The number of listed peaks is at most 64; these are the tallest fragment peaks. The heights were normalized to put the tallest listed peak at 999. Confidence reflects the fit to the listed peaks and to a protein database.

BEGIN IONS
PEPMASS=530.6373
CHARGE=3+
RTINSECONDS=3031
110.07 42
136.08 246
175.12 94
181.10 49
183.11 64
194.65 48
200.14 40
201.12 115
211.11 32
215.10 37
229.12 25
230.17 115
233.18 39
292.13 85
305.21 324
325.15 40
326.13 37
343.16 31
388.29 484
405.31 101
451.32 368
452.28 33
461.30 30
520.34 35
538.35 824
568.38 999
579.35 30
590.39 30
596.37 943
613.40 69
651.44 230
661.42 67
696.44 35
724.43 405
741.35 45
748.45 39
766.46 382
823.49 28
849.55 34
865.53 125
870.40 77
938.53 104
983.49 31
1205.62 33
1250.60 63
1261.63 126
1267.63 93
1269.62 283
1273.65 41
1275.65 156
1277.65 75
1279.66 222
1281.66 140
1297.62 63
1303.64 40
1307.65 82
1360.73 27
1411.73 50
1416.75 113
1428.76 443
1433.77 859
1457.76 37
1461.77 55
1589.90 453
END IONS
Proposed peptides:
1. [TMTpro]-FC[Carbamidomethyl]EEIK[TMTpro]R [0.90]
Modified residues: a TMTpro tag on the N-terminus, carbamidomethylation on C2 and a TMTpro tag on K6
Monoisotopic mass: 1588.8892 Da
Mass error: +0.5 ppm
Matched intensity: 11%
Backbone bonds with an ion: 5 of 6
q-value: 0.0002
Source protein: Dpy-19 like C-mannosyltransferase 3 (Dpy19l3, D4A9G5)
Taxon: Rattus norvegicus
Precursor neutral mass: 1588.890 Da
Order taken from the database: C2-E3
Ion assignments: y1 at 175.12, intact tag at 305.21, b1 at 452.28, y2-NH3 at 590.39, b3 at 741.35, y4 at 849.55, b4 at 870.40, b5 at 983.49, precursor at 1589.90

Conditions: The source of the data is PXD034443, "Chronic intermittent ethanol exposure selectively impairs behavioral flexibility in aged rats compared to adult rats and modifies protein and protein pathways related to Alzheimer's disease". The sample was obtained from Rattus norvegicus. Sample details: material: hippocampus; time: young adult (8 weeks old at start); tmt mix: ethanol gavage and water gavage rats; fraction: 5. The protease used was trypsin. The peptides were measured on Q Exactive HF.